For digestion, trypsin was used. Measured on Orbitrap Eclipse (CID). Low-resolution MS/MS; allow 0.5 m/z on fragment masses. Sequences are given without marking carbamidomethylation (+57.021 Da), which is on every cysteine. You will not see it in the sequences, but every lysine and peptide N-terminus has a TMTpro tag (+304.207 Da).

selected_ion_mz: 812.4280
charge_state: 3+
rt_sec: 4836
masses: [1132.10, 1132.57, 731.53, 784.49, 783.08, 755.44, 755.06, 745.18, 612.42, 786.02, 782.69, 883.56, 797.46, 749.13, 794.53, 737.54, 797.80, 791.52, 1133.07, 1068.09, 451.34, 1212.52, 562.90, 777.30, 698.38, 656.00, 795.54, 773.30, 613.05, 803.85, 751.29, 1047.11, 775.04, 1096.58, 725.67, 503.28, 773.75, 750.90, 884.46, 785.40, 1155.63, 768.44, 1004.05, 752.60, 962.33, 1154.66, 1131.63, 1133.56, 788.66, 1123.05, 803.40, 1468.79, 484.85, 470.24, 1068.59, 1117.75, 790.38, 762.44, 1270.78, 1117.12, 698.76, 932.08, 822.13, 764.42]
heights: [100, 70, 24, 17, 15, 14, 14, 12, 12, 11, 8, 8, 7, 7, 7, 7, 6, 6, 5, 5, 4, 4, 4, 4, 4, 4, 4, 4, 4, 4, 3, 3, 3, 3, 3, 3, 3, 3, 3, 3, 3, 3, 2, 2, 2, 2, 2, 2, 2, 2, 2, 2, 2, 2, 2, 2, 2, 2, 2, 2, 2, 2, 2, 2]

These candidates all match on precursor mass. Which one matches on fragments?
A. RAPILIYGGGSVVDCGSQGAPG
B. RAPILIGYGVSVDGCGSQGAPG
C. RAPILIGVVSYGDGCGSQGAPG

C
The number of matched b and y ions is 10 for A, 7 for B and 13 for C.

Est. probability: 99%
Assigned peaks: y9 790.38 | y11 962.33 | y13 1212.52 | b11 2+ 737.54 | b17 2+ 1004.05 | b18 2+ 1068.09 | b20 2+ 1132.10 | y9-NH3 773.30 | b3-NH3 or b9 2+ 612.42